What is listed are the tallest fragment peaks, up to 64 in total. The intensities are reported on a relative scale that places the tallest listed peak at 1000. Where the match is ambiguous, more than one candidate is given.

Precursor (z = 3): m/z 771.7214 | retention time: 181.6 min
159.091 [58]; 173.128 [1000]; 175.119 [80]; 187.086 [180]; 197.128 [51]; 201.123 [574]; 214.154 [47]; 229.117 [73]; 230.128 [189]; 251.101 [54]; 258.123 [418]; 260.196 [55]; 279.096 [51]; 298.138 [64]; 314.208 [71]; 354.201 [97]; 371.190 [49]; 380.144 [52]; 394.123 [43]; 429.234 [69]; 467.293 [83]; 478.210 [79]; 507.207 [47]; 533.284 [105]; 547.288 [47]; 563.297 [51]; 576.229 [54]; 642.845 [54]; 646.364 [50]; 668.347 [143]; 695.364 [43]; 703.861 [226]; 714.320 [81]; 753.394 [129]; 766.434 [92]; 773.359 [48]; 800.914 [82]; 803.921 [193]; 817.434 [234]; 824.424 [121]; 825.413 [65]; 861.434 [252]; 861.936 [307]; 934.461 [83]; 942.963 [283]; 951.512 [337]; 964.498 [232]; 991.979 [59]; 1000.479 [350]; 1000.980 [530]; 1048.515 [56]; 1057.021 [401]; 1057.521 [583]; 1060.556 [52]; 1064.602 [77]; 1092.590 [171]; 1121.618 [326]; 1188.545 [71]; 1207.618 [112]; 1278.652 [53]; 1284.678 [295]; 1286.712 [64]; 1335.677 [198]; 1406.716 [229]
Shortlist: {"SLLDYDTVAGADKFGNIC(cam)VVR": 0.99}
Modifications: carbamidomethylation on C18
Calculated mass: 2312.1471 Da
Precursor error: -2.0 ppm
Intensity explained: 68%
Backbone bonds with an ion: 16 of 20
From protein: Splicing factor 3B subunit 3 (SF3B3, Q15393)
Residues: 1037-1057
Organism: Homo sapiens
Precursor neutral mass: 2312.142 Da
Order taken from the database: S1-L2, G15-N16, C18-V20
Peaks accounted for: a2 (173.128), y1 (175.119), b2 (201.123), int LD (229.117), int DY-CO (251.101), int DY (279.096), b3 (314.208), int YDT (380.144), int DYD (394.123), b4 (429.234), int LDYD (507.207), y4 (533.284), y5 (646.364), y12^2 (668.347), y13^2 (703.861), y14^2 (753.394), y15^2 (803.921), y7 (817.434), y16^2 (861.434), y16^2 iso1 (861.936), y17-NH3^2 (934.461), y17^2 (942.963), y8 (964.498), y18-NH3^2 (991.979), y18^2 (1000.479), y18^2 iso1 (1000.980), y19-NH3^2 (1048.515), y19^2 (1057.021), y19^2 iso1 (1057.521), y9 (1092.590), y10 (1207.618), y11 (1278.652), y12 (1335.677), y13 (1406.716)

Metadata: Source organism: Homo sapiens. Recorded for this sample: strain: K562; treatment: none (nuclear proteome); extract: nuclear extract, FASP digest; method: label-free, UPS2 spike-in. The spectra were recorded with HCD fragmentation.